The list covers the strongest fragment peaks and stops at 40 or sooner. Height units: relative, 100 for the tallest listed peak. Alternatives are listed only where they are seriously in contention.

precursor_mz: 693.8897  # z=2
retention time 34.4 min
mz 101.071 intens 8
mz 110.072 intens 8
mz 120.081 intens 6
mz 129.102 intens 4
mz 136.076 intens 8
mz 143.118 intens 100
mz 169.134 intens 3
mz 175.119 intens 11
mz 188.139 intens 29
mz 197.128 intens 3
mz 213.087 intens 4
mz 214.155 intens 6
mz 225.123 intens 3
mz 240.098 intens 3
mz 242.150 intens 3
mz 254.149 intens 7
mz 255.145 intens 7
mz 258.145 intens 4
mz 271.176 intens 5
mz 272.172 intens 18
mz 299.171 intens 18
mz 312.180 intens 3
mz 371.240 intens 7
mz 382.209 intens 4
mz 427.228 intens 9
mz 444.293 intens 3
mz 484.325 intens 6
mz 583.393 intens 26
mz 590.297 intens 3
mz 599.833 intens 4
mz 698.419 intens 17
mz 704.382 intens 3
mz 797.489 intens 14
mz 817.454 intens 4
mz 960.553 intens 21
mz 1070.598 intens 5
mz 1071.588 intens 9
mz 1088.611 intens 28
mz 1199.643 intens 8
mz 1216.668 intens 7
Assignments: 175.119: y1, 272.172: y2, 371.240: y3, 484.325: y4, 583.393: y5, 698.419: y6, 797.489: y7, 960.553: y8, 1088.611: y9, 1216.668: y10, 299.171: b2, 427.228: b3, 590.297: b4, 255.145: y2-NH3, 1070.598: y9-H2O, 1071.588: y9-NH3, 1199.643: y10-NH3, 599.833: y10-H2O++, 143.118: a1, 271.176: a2, 169.134: int. VP-CO, 197.128: int. VP, 101.071: imm(Q), 136.076: imm(Y)
Proposed sequence: (cam)-LQQYVDVIVPR [0.80]
Observed mass: 1385.765 Da

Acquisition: Origin (species): Methylomonas sp. Cell lysate proteins (100 µg) in TEAB reduced with DTT, alkylated with IAA, trypsin-digested, desalted on Oasis HLB; nanoLC on PepMap C18 50 cm, 130 min gradient; Q Exactive Plus positive mode, data-dependent top 12. The sample: strain: DH-1; material: cells; medium: nitrate mineral salts medium with 20% methane. Proteins were digested with trypsin. For these measurements the instrument was Q Exactive Plus and fragmentation was done by HCD.